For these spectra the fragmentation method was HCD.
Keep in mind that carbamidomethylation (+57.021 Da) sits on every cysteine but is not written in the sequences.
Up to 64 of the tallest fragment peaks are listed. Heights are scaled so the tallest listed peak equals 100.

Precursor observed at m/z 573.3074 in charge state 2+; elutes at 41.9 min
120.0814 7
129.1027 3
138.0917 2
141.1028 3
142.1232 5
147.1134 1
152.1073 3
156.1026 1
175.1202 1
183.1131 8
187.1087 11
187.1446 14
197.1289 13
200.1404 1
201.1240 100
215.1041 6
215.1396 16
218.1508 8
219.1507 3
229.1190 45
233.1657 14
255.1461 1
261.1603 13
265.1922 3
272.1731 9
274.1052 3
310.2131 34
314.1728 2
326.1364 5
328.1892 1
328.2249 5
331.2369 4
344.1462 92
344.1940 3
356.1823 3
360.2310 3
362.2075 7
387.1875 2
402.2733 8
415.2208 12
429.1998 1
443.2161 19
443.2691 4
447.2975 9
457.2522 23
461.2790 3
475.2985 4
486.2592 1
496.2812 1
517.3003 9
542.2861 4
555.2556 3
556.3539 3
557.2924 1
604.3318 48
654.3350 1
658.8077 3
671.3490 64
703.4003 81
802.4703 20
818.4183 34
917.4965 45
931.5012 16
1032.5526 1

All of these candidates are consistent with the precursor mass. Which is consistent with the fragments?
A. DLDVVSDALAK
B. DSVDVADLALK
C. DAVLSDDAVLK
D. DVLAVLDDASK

A. Matches among the b and y ions: 13 for A, 2 for B, 2 for C and 5 for D.

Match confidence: almost certain, 99%
Fragment ions: {"129.1027": "y1-18", "147.1134": "y1", "187.1087": "int(VS)", "200.1404": "y2-18", "201.1240": "a2", "215.1041": "int(DV)", "218.1508": "y2", "229.1190": "b2", "274.1052": "int(SDA)", "314.1728": "int(DVV)", "326.1364": "b3-18", "328.1892": "int(LDV)", "331.2369": "y3", "344.1462": "b3", "387.1875": "int(SDAL)", "402.2733": "y4", "415.2208": "a4", "443.2161": "b4", "517.3003": "y5", "542.2861": "b5", "604.3318": "y6", "703.4003": "y7", "802.4703": "y8", "917.4965": "y9"}